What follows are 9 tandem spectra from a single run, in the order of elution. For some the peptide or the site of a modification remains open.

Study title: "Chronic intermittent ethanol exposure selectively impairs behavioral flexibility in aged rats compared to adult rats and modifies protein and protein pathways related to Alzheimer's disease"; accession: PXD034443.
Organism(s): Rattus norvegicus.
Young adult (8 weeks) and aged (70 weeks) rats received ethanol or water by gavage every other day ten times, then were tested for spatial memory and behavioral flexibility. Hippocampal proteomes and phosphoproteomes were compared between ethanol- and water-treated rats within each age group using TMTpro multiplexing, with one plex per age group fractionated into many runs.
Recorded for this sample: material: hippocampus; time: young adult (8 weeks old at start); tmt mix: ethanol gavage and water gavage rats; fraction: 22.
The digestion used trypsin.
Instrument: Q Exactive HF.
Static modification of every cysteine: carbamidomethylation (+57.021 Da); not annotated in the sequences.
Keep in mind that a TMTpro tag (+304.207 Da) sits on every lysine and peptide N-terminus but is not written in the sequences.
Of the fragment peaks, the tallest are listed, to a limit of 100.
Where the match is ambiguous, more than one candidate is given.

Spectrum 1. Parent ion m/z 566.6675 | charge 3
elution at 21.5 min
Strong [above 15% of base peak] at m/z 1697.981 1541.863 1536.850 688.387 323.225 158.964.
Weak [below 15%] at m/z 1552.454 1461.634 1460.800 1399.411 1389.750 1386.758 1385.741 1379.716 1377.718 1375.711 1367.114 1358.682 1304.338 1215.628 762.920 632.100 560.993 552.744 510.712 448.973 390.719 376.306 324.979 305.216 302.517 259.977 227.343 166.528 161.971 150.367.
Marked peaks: nothing assigned
ID: unidentified
Neutral mass: 1696.981 Da

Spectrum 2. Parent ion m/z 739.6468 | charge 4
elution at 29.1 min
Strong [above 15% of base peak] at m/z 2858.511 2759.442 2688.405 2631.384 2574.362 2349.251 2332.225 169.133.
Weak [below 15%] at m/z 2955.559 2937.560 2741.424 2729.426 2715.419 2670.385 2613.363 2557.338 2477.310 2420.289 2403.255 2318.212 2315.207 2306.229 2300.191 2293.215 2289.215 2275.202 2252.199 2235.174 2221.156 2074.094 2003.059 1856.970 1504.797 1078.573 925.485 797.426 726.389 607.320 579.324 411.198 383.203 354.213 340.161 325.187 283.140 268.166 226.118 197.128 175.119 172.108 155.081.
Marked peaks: nothing assigned
ID: unassigned
Neutral mass: 2954.558 Da

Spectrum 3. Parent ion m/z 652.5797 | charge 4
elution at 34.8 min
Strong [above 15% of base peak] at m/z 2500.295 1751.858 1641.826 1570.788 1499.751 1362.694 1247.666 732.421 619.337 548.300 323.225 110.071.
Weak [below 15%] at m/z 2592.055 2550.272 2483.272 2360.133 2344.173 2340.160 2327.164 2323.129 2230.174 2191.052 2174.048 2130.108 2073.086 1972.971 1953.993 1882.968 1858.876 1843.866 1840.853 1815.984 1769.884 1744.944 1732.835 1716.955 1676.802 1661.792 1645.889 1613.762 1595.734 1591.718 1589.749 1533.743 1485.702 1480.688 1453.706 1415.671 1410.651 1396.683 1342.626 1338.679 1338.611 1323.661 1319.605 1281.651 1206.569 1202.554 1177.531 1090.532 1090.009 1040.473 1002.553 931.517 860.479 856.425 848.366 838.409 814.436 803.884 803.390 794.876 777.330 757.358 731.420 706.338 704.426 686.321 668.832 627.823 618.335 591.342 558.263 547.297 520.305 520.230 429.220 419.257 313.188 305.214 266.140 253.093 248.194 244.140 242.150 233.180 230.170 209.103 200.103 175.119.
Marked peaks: nothing assigned
ID: no reliable match
Neutral mass: 2606.290 Da

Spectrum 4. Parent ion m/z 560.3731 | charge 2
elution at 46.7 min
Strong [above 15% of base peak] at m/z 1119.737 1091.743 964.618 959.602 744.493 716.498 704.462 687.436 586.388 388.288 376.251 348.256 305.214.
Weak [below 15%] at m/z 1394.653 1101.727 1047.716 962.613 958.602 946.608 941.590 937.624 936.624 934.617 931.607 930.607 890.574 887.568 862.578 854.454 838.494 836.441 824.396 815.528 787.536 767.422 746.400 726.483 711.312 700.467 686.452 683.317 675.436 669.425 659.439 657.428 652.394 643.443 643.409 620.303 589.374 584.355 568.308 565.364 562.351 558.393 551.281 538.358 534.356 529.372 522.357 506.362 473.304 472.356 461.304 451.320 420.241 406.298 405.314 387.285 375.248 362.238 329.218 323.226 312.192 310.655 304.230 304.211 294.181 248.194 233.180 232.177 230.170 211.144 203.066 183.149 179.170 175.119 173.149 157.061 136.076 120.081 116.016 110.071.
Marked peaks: nothing assigned
ID: unidentified
Neutral mass: 1118.732 Da

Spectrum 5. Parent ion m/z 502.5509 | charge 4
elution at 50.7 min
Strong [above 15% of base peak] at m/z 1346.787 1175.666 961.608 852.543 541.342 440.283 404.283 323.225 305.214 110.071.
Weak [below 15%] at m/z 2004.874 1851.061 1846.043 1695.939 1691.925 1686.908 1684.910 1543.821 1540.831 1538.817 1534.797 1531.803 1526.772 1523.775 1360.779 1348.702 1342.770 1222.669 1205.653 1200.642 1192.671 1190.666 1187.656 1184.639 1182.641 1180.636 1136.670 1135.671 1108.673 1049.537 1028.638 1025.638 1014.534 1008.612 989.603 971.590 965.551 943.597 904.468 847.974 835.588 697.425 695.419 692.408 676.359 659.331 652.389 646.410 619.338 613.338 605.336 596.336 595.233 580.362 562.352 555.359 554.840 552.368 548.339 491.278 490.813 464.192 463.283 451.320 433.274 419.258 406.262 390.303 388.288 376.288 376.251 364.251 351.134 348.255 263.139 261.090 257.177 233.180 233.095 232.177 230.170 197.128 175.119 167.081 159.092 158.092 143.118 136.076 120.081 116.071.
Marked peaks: nothing assigned
ID: no reliable match
Neutral mass: 2006.174 Da

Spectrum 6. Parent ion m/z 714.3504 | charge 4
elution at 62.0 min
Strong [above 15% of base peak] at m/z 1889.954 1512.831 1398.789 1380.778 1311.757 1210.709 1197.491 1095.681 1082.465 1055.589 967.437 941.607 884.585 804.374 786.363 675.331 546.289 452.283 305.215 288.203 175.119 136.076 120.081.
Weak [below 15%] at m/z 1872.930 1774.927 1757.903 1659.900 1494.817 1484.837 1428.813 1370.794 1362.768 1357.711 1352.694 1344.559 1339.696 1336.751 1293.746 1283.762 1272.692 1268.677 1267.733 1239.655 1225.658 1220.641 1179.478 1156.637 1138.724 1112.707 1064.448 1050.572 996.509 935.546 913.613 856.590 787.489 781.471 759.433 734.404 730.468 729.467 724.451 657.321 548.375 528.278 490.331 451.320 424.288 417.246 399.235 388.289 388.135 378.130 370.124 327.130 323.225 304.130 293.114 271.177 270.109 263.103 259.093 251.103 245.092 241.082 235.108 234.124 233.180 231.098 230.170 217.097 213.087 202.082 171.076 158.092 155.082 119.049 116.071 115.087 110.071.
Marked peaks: nothing assigned
ID: unknown
Neutral mass: 2853.372 Da

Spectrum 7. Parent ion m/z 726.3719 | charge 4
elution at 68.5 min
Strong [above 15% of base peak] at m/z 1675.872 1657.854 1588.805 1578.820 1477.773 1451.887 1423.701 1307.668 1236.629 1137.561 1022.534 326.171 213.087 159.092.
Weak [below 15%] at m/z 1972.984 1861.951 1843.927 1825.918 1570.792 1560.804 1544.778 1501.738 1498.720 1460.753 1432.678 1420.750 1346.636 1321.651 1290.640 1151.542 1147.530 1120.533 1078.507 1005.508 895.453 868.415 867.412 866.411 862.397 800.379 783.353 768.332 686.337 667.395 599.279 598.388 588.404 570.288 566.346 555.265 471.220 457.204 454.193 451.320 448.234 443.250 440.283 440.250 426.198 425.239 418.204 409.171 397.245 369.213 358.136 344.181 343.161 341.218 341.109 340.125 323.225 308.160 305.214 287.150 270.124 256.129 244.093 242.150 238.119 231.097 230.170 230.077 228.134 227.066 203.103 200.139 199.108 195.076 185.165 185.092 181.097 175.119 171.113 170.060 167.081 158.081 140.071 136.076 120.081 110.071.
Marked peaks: nothing assigned
ID: no confident match
Neutral mass: 2901.458 Da

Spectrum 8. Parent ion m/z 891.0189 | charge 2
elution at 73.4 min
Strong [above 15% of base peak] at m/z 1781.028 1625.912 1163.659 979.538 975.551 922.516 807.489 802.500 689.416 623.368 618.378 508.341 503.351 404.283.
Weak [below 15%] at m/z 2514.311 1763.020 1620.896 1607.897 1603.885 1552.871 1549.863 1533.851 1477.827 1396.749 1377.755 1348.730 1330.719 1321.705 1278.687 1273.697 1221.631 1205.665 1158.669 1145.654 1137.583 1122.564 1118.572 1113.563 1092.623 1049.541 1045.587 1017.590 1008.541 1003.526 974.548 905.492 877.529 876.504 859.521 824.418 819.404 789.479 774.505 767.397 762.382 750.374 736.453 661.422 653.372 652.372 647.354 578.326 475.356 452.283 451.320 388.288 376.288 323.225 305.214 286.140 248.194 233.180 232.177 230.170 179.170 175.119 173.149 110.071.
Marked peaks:
451.320 y1 +K
807.489 y4 +ENL
922.516 y5 +D
1278.687 y8 +ENI
1377.755 y9 +V
404.283 b1 +V
503.351 b2 +V
859.521 b5 +ENI
974.548 b6 +D
1330.719 b9 +ENL
661.422 y3-NH3
789.479 y4-H2O
905.492 y5-NH3
1017.590 y6-H2O
376.288 a1
475.356 a2
1781.028 precursor
305.214 tag ion
975.551 b6 M+1
ID: VVENIDENLK
Probability: 0.50
Also possible: none of these [0.50]
Neutral mass: 1780.023 Da

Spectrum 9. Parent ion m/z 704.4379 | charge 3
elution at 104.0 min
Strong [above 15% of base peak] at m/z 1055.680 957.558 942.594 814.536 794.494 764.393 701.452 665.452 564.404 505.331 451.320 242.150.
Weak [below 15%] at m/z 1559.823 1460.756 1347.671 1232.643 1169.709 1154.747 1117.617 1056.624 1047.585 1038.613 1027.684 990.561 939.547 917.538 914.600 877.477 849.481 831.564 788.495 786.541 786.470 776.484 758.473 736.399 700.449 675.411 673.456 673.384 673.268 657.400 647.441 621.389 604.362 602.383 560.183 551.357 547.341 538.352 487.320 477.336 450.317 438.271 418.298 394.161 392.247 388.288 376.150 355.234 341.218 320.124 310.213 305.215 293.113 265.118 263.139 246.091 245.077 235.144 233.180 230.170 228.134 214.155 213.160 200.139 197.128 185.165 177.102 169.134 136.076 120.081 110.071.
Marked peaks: nothing assigned
ID: not identified
Neutral mass: 2110.292 Da